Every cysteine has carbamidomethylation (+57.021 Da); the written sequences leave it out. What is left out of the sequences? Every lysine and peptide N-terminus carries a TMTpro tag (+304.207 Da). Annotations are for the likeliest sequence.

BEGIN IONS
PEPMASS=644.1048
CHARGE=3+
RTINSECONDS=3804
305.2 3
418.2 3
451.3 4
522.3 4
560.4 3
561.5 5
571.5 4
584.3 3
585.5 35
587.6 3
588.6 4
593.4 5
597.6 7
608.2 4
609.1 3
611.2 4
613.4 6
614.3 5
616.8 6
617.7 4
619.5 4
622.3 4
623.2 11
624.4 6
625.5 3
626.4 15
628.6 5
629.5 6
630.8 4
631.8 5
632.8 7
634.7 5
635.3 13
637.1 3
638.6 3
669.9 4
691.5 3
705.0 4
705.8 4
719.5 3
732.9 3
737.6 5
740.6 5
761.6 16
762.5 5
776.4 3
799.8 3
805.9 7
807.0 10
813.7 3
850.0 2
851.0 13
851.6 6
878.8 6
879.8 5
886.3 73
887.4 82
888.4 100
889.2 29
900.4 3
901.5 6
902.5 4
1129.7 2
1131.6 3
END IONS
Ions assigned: 451.3 is y1; 522.3 is y2; 585.5 is b2++; 593.4 is y3; 597.6 is y6++; 737.6 is b1; 740.6 is b6++; 761.6 is y5; 762.5 is y5 isotope
Putative peptide: KKPAAAK
Conf.: strong, 90%
Close rivals: n/a
Modified residues: only the fixed ones
Chemical formula: C64[13C]28H160N14[15N]8O20
Monoisotopic mass: 1929.2881 Da
Mass error: +2.3 ppm
Explained intensity: 14%
Cleavages seen: 5 of 6
Source protein: ADP-ribosylation factor GTPase-activating protein 2 (ARFGAP2, Q8N6H7)
Position in protein: 216-222
Residues the ladder does not order: P3-A4

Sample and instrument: The biological source of the sample is Homo sapiens. The sample: strain: HEK293A; material: cells; extract: streptavidin pulldown of biotinylated proteins; multiplexed conditions: Galphaq(Q209L)-TurboID, Galphaq(wild type)-TurboID, TurboID-CaaX control. Digestion of the proteins employed trypsin. Mass spectrometer: Orbitrap Fusion. Fragmentation method: CID. Fragment tolerance: 0.5 m/z.